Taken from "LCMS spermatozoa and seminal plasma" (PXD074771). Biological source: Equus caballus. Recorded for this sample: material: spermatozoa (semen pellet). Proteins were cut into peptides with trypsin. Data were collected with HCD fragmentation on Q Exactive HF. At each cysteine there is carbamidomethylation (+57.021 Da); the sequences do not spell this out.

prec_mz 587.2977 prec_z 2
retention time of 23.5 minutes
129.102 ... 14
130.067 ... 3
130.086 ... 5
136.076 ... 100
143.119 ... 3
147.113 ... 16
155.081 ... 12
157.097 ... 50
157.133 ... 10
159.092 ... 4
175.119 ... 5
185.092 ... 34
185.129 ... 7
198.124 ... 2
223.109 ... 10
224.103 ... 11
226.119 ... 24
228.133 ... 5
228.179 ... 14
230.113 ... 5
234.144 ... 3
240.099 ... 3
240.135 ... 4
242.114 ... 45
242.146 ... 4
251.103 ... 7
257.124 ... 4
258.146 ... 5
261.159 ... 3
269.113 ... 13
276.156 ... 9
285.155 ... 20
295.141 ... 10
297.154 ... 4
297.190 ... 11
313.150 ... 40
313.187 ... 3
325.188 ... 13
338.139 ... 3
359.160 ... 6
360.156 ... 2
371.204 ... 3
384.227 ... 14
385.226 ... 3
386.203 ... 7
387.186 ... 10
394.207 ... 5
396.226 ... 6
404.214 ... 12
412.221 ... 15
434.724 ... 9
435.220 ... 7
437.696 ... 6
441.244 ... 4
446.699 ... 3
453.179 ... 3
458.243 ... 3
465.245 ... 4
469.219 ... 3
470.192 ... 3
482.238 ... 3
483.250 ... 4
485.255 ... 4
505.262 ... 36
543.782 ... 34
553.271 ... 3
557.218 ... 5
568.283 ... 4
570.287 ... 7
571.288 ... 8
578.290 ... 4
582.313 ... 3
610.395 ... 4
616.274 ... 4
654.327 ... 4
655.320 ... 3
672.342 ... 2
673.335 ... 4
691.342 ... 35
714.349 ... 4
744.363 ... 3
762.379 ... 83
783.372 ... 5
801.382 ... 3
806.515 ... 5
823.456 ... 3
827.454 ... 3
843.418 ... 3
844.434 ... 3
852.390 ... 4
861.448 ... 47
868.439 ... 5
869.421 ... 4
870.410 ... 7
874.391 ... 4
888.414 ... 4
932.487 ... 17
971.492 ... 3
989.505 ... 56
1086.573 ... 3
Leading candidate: SPGAVAWTQEK
Conf.: secure, 99%
PTMs: none | Formula: C52H80N14O17 | Theoretical neutral mass: 1172.5826 Da | Precursor mass error: -1.5 ppm | Bond coverage: 10 of 10 | Source protein: Glutaminyl-peptide cyclotransferase (QPCT, F6W773) | Organism: Equus caballus | Termini: one end was not made by the enzyme | Order not fixed by the main ion series: none
Peak identities: 129.102 = y1-H2O, 130.086 = y1-NH3, 147.113 = y1, 155.081 = PG internal, 157.097 = a2, 159.092 = imm(W), 185.092 = b2, 224.103 = b3-H2O, 226.119 = PGA internal, 228.133 = GAV internal, 230.113 = TQ internal, 242.114 = b3, 258.146 = y2-H2O, 276.156 = y2, 285.155 = a4, 295.141 = b4-H2O, 313.150 = b4, 325.188 = PGAV internal, 384.227 = a5, 386.203 = y3-H2O, 387.186 = y3-NH3, 394.207 = b5-H2O, 396.226 = PGAVA internal, 404.214 = y3, 412.221 = b5, 458.243 = VAWT internal, 465.245 = b6-H2O, 505.262 = y4, 543.782 = y10^2, 578.290 = precursor-H2O^2, 673.335 = y5-H2O, 691.342 = y5, 744.363 = y6-H2O, 762.379 = y6, 861.448 = y7, 932.487 = y8, 971.492 = y9-H2O, 989.505 = y9